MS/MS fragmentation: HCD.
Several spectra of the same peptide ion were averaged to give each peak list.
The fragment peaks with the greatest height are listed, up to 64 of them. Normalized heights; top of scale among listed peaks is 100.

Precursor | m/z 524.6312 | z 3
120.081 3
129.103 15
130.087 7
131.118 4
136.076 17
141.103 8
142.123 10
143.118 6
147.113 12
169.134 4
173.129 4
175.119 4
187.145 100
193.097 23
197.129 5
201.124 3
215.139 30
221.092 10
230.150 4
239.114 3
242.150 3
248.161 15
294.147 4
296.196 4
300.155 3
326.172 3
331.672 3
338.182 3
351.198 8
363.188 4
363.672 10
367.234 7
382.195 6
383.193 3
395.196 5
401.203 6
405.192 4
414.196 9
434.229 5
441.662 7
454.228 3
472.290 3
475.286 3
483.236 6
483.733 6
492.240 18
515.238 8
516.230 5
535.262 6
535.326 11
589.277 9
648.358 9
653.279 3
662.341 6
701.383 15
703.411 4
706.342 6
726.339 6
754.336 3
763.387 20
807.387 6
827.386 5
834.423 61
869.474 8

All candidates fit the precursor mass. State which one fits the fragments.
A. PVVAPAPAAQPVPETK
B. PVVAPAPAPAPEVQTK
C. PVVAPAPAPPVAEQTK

Choice B (PVVAPAPAPAPEVQTK). Counting the matched b and y ions gives 8 for A, 11 for B and 9 for C.

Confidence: almost certain, 99%
Explained peaks: 147.113 y1; 248.161 y2; 475.286 y4; 701.383 y6; 351.198 y6++; 869.474 y8; 197.129 b2; 296.196 b3; 367.234 b4; 535.326 b6; 703.411 b8; 129.103 y1-H2O; 130.087 y1-NH3; 230.150 y2-H2O; 169.134 a2